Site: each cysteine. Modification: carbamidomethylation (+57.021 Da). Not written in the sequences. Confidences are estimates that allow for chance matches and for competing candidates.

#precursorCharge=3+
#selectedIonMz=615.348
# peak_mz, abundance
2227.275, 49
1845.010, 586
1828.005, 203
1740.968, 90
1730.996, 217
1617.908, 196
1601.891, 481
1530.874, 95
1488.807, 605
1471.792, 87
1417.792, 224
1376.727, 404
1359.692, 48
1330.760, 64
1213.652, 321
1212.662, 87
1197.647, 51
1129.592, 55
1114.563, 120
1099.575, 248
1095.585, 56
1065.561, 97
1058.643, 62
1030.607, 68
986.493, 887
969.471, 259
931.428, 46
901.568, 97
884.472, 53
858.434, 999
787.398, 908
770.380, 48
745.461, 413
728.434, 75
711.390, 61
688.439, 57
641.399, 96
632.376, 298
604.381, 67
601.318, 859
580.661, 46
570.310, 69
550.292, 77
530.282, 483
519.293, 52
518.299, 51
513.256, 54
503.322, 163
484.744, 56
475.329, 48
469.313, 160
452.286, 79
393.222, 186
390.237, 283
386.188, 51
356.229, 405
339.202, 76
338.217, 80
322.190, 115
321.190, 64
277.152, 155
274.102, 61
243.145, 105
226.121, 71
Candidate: NKILYLIQAWAHAFR (very strong, 99%)
Formula: C89H134N24O19
Calculated monoisotopic mass: 1843.0257 Da
Backbone bonds with an ion: 12 of 14
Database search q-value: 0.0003
Species: Mus musculus
Order taken from the database: N1-K2, F14-R15
Fragment annotation:
- 322.190: y2
- 393.222: y3
- 530.282: y4
- 601.318: y5
- 787.398: y6
- 858.434: y7
- 986.493: y8
- 1099.575: y9
- 550.292: y9(2+)
- 1212.662: y10
- 1488.807: y12
- 1601.891: y13
- 243.145: b2
- 356.229: b3
- 469.313: b4
- 632.376: b5
- 745.461: b6
- 513.256: y4-NH3
- 969.471: y8-NH3
- 1471.792: y12-NH3
- 226.121: b2-NH3
- 338.217: b3-H2O
- 339.202: b3-NH3
- 452.286: b4-NH3
- 728.434: b6-NH3
- 604.381: a5
- 277.152: internal-LY
- 390.237: internal-ILY
- 503.322: internal-ILYL
- 518.299: internal-YLIQ

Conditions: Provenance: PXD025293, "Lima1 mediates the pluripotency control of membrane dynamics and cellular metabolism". Material from Mus musculus was analysed. Conditions of this sample: treatment: proximity-dependent biotinylation of Lima1 interactors; extract: anti-biotin antibody enrichment of biotinylated peptides. Proteins were proteolysed with trypsin. Acquisition was done on timsTOF Pro. Peaks come from MaxQuant's processed lists, in which most multiply charged fragments are given as 1+.